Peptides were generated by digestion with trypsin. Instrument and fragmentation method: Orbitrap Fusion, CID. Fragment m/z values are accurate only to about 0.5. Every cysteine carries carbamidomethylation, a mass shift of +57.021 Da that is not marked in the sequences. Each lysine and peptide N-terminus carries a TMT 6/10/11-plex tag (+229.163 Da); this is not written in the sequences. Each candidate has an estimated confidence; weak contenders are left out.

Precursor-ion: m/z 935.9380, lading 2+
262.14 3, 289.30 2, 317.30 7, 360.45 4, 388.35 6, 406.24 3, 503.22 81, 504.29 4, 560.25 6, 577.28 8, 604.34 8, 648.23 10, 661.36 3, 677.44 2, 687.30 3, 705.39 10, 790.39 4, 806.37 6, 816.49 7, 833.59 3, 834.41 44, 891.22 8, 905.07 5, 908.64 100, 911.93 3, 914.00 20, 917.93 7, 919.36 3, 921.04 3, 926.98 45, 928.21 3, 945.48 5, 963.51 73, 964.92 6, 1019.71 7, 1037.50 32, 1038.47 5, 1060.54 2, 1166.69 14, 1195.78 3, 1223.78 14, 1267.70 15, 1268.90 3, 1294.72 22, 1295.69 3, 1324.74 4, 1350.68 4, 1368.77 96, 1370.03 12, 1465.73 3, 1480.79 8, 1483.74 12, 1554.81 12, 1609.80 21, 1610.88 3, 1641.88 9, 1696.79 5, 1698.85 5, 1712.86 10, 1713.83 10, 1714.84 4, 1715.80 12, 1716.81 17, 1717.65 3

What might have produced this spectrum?
1. SADTTEEPYAWESR, 99%

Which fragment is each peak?
ion	m/z
y2+	262.14
y4+	577.28
y5+	648.23
y7+	908.64
y8+	1037.50
y9+	1166.69
y10+	1267.70
y11+	1368.77
y12+	1483.74
y13+	1554.81
b1+	317.30
b2+	388.35
b3+	503.22
b4+	604.34
b5+	705.39
b6+	834.41
b7+	963.51
b8+	1060.54
b9+	1223.78
b10+	1294.72
b11+	1480.79
b12+	1609.80
b13+	1696.79
y4-NH3+	560.25
y8-H2O+	1019.71
y11-H2O+	1350.68
y12-H2O+	1465.73
b5-H2O+	687.30
b6-H2O+	816.49
b7-H2O+	945.48
a1+	289.30
a2+	360.45
a5+	677.44
a6+	806.37
precursor-H2O++	926.98
b3+ isotope	504.29
y8+ isotope	1038.47
y10+ isotope	1268.90
b10+ isotope	1295.69
b12+ isotope	1610.88